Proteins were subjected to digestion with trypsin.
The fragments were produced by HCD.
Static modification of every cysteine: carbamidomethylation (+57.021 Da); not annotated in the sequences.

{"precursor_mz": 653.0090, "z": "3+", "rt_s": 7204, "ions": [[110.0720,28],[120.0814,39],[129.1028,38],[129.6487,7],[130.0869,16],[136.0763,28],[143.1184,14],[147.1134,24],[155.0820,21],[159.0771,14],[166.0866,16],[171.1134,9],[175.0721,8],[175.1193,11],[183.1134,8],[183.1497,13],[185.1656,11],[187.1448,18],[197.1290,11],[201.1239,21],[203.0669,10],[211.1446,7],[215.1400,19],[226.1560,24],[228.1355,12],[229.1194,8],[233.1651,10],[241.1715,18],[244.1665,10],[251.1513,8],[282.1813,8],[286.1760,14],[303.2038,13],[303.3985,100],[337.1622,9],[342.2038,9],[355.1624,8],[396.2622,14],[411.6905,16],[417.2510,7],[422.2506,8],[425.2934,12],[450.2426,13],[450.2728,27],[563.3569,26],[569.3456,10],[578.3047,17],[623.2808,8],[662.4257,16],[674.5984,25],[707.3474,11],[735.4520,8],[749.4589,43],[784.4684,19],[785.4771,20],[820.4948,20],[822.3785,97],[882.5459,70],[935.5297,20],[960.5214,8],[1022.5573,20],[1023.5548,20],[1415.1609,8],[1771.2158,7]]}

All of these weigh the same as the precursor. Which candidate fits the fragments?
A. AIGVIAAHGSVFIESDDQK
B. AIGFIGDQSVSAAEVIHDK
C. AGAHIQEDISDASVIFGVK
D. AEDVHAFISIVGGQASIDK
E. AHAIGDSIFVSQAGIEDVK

C = AGAHIQEDISDASVIFGVK. Ion matches (b and y): 1 for A, 2 for B, 16 for C, 2 for D and 2 for E.

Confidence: near certain
Annotated peaks: 110.0720 (H immonium); 120.0814 (F immonium); 129.1028 (y1-H2O); 130.0869 (y1-NH3); 147.1134 (y1); 282.1813 (y5^2); 286.1760 (y3-NH3); 303.2038 (y3); 337.1622 (b4); 411.6905 (b8^2); 417.2510 (internal VIFG); 422.2506 (a5); 450.2426 (b5); 450.2728 (y4); 563.3569 (y5); 578.3047 (b6); 662.4257 (y6); 707.3474 (b7); 749.4589 (y7); 820.4948 (y8); 822.3785 (b8); 935.5297 (y9); 1022.5573 (y10); 1023.5548 (y10+i)